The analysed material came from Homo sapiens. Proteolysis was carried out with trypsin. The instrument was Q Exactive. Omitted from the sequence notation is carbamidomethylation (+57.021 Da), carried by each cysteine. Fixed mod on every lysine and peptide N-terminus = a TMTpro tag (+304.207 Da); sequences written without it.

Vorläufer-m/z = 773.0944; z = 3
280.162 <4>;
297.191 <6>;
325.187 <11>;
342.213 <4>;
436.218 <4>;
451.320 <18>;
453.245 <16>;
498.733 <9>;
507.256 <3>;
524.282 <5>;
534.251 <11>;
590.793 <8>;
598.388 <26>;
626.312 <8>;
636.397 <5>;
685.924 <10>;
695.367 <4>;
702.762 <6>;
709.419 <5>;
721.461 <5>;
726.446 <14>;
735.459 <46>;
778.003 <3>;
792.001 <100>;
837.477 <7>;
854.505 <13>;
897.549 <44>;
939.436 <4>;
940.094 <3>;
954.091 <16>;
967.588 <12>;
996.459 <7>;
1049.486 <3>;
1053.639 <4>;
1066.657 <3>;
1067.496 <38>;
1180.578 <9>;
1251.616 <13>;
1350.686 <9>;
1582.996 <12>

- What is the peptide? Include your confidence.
  EFNEDGALAVLQQFK
How sure: 99%

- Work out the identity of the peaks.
  451.320: y1+ | 598.388: y2+ | 695.367: b3+ | 709.419: y3-NH3+ | 726.446: y3+ | 837.477: y4-NH3+ | 854.505: y4+ | 939.436: b5+ | 967.588: y5+ | 996.459: b6+ | 1049.486: b7-H2O+ | 1066.657: y6+ | 1067.496: b7+ | 1180.578: b8+ | 1251.616: b9+ | 1350.686: b10+

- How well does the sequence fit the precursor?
  Calculation gives m/z 773.0943, hence an error of +0.1 ppm.